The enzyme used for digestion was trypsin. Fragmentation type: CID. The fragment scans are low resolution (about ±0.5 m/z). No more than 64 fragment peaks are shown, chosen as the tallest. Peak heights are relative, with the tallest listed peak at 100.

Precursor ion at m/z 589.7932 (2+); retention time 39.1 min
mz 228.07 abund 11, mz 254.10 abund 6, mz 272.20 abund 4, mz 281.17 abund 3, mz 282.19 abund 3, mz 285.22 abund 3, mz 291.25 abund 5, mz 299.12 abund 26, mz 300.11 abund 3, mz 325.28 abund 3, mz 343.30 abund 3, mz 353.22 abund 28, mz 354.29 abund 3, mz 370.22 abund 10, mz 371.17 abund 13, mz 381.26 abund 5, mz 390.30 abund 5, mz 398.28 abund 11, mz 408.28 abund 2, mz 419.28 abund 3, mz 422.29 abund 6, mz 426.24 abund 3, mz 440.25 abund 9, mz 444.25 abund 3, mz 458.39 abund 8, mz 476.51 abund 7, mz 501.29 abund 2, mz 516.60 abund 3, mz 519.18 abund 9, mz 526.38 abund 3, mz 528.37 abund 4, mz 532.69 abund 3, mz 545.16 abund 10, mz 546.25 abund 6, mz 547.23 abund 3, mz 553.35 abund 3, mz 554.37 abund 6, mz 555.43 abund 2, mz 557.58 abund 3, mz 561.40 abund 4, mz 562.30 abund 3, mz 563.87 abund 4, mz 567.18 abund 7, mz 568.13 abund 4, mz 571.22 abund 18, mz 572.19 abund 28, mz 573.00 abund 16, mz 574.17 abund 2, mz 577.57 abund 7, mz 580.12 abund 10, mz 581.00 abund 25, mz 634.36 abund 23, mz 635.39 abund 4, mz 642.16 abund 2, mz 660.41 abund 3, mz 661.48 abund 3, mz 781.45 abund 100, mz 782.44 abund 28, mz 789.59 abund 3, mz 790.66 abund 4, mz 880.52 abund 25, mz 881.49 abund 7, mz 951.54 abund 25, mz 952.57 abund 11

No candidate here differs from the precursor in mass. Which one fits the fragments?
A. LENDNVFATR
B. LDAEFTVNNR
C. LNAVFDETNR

C, i.e. LNAVFDETNR.

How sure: 99%
Peak identities:
228.07,b2
272.20,y2-NH3
281.17,b3-H2O
299.12,b3
370.22,a4
381.26,b4-NH3
390.30,y3
398.28,b4
501.29,y4-H2O
519.18,y4
528.37,b5-NH3
545.16,b5
581.00,precursor-H2O++
634.36,y5
635.39,y5 isotope
660.41,b6
781.45,y6
782.44,y6 isotope
789.59,b7
880.52,y7
881.49,y7 isotope
951.54,y8
952.57,y8 isotope